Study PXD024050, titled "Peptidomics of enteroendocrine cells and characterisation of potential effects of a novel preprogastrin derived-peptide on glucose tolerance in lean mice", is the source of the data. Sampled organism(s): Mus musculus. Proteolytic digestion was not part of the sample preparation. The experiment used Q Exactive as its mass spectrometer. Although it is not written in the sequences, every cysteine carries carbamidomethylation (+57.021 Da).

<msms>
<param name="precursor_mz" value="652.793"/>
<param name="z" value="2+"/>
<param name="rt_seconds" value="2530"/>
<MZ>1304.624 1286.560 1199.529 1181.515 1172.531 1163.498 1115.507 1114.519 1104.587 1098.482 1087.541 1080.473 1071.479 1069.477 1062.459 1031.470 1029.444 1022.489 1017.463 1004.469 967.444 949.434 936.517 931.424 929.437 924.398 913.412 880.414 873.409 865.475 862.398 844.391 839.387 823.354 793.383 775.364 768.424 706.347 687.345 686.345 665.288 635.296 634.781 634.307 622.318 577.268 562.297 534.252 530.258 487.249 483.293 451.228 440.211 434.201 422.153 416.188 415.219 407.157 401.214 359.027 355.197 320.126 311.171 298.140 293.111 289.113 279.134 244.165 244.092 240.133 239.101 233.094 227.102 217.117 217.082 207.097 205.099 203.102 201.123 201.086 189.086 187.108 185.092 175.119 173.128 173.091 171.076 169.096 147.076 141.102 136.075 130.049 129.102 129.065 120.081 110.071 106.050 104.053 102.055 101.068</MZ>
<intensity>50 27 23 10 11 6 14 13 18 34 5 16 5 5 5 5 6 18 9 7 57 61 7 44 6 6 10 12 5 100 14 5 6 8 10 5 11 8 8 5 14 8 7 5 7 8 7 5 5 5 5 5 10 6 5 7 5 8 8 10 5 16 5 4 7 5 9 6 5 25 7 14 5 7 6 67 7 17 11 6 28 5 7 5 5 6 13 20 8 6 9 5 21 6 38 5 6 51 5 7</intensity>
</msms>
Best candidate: AGFGTKGSSSSMTS (99%)
PTMs: none | Chemical formula: C52H85N15O22S | Calculated monoisotopic mass: 1303.5714 Da | Share of listed intensity explained: 38% | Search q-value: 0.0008 | Taxon: Mus musculus | Measured neutral mass: 1303.571 Da
Assignments: 207.097 y2; 949.434 b11-H2O; 967.444 b11; 104.053 imm. M; 120.081 imm. F; 1098.482 b12; 189.086 y2-H2O; 1199.529 b13; 1080.473 b12-H2O; 320.126 y3-H2O; 862.398 b10-H2O; 880.414 b10; 1181.515 b13-H2O; 793.383 b9; 407.157 y4-H2O; 706.347 b8; 416.188 b5-H2O; 562.297 b6; 106.050 y1; 1029.444 y11; 129.065 b2; 434.201 b5; 775.364 b9-H2O